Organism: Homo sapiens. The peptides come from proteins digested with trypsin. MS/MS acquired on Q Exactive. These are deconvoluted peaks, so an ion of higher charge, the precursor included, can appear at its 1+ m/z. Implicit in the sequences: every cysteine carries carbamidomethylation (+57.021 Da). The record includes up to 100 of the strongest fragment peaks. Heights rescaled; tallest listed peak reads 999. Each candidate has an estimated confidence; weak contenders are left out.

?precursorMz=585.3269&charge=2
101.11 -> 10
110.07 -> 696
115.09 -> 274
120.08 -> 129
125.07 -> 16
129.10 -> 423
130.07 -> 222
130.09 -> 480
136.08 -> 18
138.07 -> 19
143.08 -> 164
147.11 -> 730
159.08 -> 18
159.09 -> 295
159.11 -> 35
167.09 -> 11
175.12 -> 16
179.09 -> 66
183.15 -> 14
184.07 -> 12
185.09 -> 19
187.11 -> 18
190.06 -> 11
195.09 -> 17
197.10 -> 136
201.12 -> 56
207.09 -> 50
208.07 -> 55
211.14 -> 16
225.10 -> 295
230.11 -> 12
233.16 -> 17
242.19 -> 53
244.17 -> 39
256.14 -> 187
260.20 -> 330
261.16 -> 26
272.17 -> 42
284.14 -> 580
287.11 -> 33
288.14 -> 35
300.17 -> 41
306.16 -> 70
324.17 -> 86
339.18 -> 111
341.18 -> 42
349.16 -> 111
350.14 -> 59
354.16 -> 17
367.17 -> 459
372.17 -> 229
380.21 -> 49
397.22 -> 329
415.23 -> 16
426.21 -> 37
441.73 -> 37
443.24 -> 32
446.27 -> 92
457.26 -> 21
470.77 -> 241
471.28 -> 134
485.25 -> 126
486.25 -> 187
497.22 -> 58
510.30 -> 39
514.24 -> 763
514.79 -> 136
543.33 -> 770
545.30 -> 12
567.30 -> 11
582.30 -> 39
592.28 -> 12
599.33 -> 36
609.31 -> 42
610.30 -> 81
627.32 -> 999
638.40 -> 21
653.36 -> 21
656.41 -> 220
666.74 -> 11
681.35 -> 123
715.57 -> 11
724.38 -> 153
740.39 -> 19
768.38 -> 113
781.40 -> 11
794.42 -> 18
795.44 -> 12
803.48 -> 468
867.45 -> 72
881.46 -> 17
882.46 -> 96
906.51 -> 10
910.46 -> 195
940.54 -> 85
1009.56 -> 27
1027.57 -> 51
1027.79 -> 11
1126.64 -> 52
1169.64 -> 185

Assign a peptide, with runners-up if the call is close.
1) (+43.01)-VSHFLPWIK - 90%

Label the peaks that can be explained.
147.11 y1 +K; 260.20 y2 +I; 446.27 y3 +W; 543.33 y4 +P; 656.41 y5 +L; 803.48 y6 +F; 940.54 y7 +H; 470.77 y7^2; 1027.57 y8 +S; 143.08 b1 +(+43.01)-V; 230.11 b2 +S; 367.17 b3 +H; 514.24 b4 +F; 627.32 b5 +L; 724.38 b6 +P; 910.46 b7 +W; 129.10 y1-18; 130.09 y1-17; 242.19 y2-18; 1009.56 y8-18; 349.16 b3-18; 609.31 b5-18; 115.09 a1; 339.18 a3; 486.25 a4; 599.33 a5; 882.46 a7; 1169.64 precursor; 183.15 LP-28 internal; 197.10 SH-28 internal; 207.09 SH-18 internal; 211.14 LP internal; 225.10 SH internal; 233.16 FL-28 internal; 256.14 PW-28 internal; 261.16 FL internal; 272.17 WI-28 internal; 284.14 PW internal; 300.17 WI internal; 354.16 SHF-18 internal; 372.17 SHF internal; 397.22 LPW internal; 485.25 SHFL internal; 510.30 LPWI internal; 101.11 imm(K); 110.07 imm(H); 120.08 imm(F); 159.09 imm(W)

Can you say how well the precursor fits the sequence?
The calculated m/z is 585.3269, so the error is -0.1 ppm.

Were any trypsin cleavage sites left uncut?
Count: 0.

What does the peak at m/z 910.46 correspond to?
The m/z 910.46 peak is b7, meaning the first 7 residues (VSHFLPW), charge 1+.

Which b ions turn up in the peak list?
b1, b2, b3, b4, b5, b6 and b7.